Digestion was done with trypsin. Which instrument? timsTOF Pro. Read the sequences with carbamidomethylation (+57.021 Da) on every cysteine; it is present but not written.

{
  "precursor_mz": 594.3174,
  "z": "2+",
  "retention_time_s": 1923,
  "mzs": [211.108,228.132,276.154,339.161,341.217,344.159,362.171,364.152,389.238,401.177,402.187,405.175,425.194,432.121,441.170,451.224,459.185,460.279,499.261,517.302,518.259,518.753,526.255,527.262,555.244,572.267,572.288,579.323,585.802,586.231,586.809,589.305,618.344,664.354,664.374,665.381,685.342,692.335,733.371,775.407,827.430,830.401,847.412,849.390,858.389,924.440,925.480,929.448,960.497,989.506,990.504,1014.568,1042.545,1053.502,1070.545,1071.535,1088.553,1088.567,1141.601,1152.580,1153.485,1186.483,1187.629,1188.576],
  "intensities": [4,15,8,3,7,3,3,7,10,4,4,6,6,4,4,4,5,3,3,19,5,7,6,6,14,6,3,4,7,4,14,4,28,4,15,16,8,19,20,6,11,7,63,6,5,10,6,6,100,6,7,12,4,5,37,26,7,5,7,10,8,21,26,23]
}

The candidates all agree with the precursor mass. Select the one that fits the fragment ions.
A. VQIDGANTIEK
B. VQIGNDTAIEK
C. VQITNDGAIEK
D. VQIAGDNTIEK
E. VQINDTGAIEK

(E)

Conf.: very high
Peak assignments: 276.154 is y2; 389.238 is y3; 460.279 is y4; 517.302 is y5; 618.344 is y6; 733.371 is y7; 847.412 is y8; 960.497 is y9; 1088.553 is y10; 228.132 is b2; 341.217 is b3; 1070.545 is y10-H2O; 1071.535 is y10-NH3; 211.108 is b2-NH3; 585.802 is precursor-NH3 2+; 1187.629 is precursor